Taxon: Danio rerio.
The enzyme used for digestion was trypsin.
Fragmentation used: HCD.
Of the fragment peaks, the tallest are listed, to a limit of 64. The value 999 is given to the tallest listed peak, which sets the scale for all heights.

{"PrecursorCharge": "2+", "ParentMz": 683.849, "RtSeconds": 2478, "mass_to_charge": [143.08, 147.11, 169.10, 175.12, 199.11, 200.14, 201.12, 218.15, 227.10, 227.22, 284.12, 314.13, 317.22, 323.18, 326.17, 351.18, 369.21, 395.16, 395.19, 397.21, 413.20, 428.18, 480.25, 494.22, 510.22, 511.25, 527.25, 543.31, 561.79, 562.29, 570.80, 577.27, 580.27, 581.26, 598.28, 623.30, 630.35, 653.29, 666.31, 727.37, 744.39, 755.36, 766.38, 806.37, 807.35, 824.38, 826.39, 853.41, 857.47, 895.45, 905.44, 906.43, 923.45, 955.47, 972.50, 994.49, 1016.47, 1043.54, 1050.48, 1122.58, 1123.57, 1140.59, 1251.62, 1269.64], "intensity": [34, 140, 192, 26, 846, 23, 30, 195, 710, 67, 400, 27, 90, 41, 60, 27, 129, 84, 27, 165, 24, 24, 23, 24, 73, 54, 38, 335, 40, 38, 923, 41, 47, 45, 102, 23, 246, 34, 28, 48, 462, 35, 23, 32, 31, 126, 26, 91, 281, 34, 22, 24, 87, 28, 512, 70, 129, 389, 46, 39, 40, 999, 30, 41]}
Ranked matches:
- PEPADINSPEVAK: 0.99
Chemical formula: C59H95N15O22 | Calculated mass: 1365.6776 Da | Intensity explained: 87% | Backbone bonds with an ion: 11 of 12 | Organism: Danio rerio | Neutral mass: 1365.683 Da | Residues whose order the peaks leave open: P9-E10
Ions assigned:
y1	147.11
internal PA	169.10
a2	199.11
y2-H2O	200.14
y2-NH3	201.12
y2	218.15
b2	227.10
internal PAD	284.12
internal SPE	314.13
y3	317.22
internal PEV	326.17
b4	395.19
internal PADI	397.21
internal SPEV	413.20
internal NSPE	428.18
b5	510.22
internal PADIN	511.25
y5	543.31
y11-H2O^2	561.79
y11-NH3^2	562.29
y11^2	570.80
internal PADINS	598.28
b6	623.30
y6	630.35
y7-NH3	727.37
y7	744.39
b8-H2O	806.37
b8-NH3	807.35
b8	824.38
y8	857.47
y9-NH3	955.47
y9	972.50
y10	1043.54
b10	1050.48
y11-H2O	1122.58
y11-NH3	1123.57
y11	1140.59
y12-H2O	1251.62
y12	1269.64